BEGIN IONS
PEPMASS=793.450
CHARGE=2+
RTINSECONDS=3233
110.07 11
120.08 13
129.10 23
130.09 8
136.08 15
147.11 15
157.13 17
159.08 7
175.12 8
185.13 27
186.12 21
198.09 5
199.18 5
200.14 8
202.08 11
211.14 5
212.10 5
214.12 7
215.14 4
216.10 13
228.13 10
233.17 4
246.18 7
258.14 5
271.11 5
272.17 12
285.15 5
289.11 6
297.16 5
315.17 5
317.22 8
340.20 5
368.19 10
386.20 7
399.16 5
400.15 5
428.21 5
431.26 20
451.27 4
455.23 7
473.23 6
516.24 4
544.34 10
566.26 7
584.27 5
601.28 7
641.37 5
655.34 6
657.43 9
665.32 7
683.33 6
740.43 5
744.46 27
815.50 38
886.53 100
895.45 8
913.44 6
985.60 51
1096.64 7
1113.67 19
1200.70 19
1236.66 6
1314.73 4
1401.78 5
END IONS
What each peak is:
147.11	y1
246.18	y2
317.22	y3
431.26	y4
544.34	y5
657.43	y6
744.46	y7
815.50	y8
886.53	y9
985.60	y10
1113.67	y11
1200.70	y12
1314.73	y13
1401.78	y14
185.13	b2
386.20	b4
473.23	b5
129.10	y1-H2O
130.09	y1-NH3
1096.64	y11-NH3
368.19	b4-H2O
455.23	b5-H2O
683.33	b7-NH3
157.13	a2
159.08	int AS
198.09	int SQ-H2O
200.14	int QV-CO
202.08	int SN
216.10	int SQ
228.13	int QV
271.11	int SNS-H2O
285.15	int NAV
289.11	int SNS
297.16	int SQV-H2O
315.17	int SQV
Best candidate: LASNSQVAASLINAVK - 99%
Modifications: none
Elemental formula: C68H120N20O23
Calculated mass: 1584.8835 Da
Cleavages seen: 14 of 15
Observed mass: 1584.885 Da
Residues the ladder does not order: L1-A2

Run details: The sample under study is from Maribacter sp. MAR_2009_72. Experimental condition: strain: MAR_2009_72 (DSM 29384); material: cells; medium: HaHa_100V with 0.3 g/L casamino acids; treatment: galactose; dose: 2 g/L; time: harvest at OD600 0.25. The protein sample was treated with trypsin for digestion. MS instrument: Q Exactive HF | fragmentation: HCD.